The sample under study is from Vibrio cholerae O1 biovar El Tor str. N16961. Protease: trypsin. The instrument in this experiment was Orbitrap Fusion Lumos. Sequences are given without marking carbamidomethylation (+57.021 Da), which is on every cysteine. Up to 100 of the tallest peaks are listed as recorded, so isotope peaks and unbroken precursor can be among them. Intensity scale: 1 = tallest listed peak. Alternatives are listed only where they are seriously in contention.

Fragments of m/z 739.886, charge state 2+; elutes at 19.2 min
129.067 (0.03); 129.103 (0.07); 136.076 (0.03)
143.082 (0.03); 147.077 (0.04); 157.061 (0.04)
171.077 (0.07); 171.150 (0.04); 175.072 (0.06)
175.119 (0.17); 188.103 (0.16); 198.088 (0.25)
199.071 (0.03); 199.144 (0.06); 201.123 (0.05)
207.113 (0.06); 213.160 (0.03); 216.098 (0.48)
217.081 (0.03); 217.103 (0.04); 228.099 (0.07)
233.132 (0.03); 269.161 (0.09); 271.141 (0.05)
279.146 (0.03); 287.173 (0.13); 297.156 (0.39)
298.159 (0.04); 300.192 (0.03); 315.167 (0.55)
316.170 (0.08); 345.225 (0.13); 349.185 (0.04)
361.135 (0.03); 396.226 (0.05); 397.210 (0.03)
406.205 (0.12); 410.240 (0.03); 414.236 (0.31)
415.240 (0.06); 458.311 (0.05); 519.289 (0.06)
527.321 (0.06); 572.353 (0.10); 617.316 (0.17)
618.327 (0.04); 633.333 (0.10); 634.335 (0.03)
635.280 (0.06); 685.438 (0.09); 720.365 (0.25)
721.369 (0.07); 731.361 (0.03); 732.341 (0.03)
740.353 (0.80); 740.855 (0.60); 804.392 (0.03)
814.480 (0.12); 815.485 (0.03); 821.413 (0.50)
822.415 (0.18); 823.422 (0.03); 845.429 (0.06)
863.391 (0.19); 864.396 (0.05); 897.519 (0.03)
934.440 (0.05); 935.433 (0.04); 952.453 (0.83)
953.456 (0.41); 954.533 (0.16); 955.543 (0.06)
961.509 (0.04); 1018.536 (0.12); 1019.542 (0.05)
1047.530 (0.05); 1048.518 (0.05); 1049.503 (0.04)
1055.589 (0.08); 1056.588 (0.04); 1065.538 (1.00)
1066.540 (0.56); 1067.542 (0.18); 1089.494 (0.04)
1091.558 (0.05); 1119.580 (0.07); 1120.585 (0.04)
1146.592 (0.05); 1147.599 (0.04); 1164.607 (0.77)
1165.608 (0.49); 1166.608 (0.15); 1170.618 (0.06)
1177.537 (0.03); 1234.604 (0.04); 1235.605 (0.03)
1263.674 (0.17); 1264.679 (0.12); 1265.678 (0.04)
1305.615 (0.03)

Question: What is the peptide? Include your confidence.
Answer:
* NTVVIMTSNLGSSR: 99%

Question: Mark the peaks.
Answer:
VV-CO internal: 171.15
y1: 175.12
a2: 188.10
b2-H2O: 198.09
b2-NH3: 199.07
VV internal: 199.14
TV internal: 201.12
VI internal: 213.16
b2: 216.10
b2 M+1: 217.10
a3: 287.17
b3-H2O: 297.16
b3-H2O M+1: 298.16
TVV internal: 300.19
b3: 315.17
b3 M+1: 316.17
y3: 349.19
b4-H2O: 396.23
b4-NH3: 397.21
y4: 406.21
b4: 414.24
b4 M+1: 415.24
y5: 519.29
b5: 527.32
y6: 633.33
y6 M+1: 634.34
y7: 720.37
y7 M+1: 721.37
y8-NH3: 804.39
y8: 821.41
y8 M+1: 822.42
y8 M+2: 823.42
y9-H2O: 934.44
y9: 952.45
y9 M+1: 953.46
y10-H2O: 1047.53
y10-NH3: 1048.52
y10: 1065.54
y10 M+1: 1066.54
y10 M+2: 1067.54
y11-H2O: 1146.59
y11-H2O M+1: 1147.60
y11: 1164.61
y11 M+1: 1165.61
y11 M+2: 1166.61
y12: 1263.67
y12 M+1: 1264.68
y12 M+2: 1265.68
Another precursor seems to contribute: SSADTGM(ox)ELNIGIR/2 at m/z 740.36, with b2 175.07, y3 345.23, b4 361.14, y4 458.31, y5 572.35, y6 685.44, y7 814.48, y8 961.51, y9 1018.54, y10 1119.58, y11 1234.60